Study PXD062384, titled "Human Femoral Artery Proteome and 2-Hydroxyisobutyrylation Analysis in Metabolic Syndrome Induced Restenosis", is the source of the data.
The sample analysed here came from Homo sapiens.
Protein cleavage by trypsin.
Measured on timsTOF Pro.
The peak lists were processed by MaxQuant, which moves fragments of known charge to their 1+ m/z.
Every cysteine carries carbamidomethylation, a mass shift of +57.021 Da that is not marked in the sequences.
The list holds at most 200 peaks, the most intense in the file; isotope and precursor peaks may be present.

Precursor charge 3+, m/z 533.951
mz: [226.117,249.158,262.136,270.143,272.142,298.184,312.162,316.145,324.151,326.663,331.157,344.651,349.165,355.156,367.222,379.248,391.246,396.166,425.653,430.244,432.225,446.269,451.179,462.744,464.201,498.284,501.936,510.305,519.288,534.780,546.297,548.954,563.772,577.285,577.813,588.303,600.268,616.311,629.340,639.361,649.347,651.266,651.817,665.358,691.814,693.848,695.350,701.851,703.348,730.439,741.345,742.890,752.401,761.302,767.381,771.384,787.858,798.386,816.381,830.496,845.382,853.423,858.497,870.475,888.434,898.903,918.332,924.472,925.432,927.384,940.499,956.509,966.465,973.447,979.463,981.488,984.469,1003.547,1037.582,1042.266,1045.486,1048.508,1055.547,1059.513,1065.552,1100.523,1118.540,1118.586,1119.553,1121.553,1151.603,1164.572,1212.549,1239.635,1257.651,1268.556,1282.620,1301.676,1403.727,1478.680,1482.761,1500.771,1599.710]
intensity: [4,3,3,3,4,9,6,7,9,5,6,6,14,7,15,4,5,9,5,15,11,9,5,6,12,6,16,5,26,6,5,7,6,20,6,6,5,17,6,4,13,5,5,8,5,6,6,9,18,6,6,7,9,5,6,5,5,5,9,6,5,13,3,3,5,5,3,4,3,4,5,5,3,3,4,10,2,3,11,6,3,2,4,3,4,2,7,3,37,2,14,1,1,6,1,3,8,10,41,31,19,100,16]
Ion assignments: y2 +N[+0.9840]K (262.136); y3 +S (349.165); y4 +D (464.201); y5 +L (577.285); y7 +LY (853.423); y8 +Q (981.488); y9 +H (1118.540); y10^2+ +I (616.311); y12 +TA (1403.727); y13 +P (1500.771); y3-H2O (331.157); y9-H2O (1100.523); y12-NH3^2+ (693.848); y13-H2O (1482.761); PTA internal (270.143)
Ranked matches:
1) VPTAIHQLYLDSN[+0.9840]K (very strong)
Calculated monoisotopic mass: 1598.8304 Da | Intensity explained: 31% | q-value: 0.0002 | From protein: Prolargin (PRELP, P51888) | Position in protein: 240-253 | Organism: Homo sapiens